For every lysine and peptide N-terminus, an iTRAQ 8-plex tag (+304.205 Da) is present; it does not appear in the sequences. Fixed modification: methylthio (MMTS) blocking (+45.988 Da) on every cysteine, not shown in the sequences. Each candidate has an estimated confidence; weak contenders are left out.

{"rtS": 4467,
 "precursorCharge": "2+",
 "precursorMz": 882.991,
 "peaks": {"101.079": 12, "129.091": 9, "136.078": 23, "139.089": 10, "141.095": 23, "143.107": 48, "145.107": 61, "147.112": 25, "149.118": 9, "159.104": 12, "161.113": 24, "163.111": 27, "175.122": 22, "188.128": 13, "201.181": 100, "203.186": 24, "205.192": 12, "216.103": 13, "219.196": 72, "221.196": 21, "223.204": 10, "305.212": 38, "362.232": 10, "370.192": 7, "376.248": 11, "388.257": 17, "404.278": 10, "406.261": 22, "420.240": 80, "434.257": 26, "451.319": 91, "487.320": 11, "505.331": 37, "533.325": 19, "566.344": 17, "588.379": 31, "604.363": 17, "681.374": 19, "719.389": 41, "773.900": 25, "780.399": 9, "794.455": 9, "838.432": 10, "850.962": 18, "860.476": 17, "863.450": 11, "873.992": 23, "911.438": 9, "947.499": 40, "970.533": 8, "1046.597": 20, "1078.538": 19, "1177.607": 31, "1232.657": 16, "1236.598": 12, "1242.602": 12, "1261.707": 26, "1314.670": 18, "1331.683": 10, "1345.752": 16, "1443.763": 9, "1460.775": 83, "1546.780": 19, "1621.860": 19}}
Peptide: DIADLDMVHK, confident, 99%
Modifications: only the fixed ones | Molecular formula: C63[13C]14H129N19[15N]2O23S | Matched intensity: 34% | Backbone bonds with an ion: 8 of 9 | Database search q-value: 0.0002 | Measured neutral mass: 1763.967 Da | Stretches of unproven order: L5-D6
What each peak is: 305.21 tag ion | 420.24 b1+ | 451.32 y1+ | 505.33 a2+ | 533.33 b2+ | 588.38 y2+ | 604.36 b3+ | 719.39 b4+ | 873.99 prec-H2O++ | 947.50 b6+ | 1046.60 y6+ | 1078.54 b7+ | 1177.61 b8+ | 1232.66 y8+ | 1314.67 b9+ | 1345.75 y9+

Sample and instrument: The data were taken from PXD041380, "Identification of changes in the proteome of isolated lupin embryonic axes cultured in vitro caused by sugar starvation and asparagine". The study's record names Lupinus albus and Lupinus mutabilis. The study asks how sugar starvation and asparagine feeding change the proteome of lupin embryonic axes, with a focus on lipid breakdown, peroxisomes and autophagy. Embryonic axes of white lupin and Andean lupin were isolated from imbibed seeds and cultured for 96 h in the dark on Heller medium with or without 60 mM sucrose, each with or without 35 mM asparagine. Proteins were compared by multiplexed iTRAQ labelling in three independent experiments. Recorded for this sample: material: embryonic axes; time: 96 h in vitro culture; medium: Heller medium. Protease for the digest: trypsin. The mass spectrometer was Q Exactive.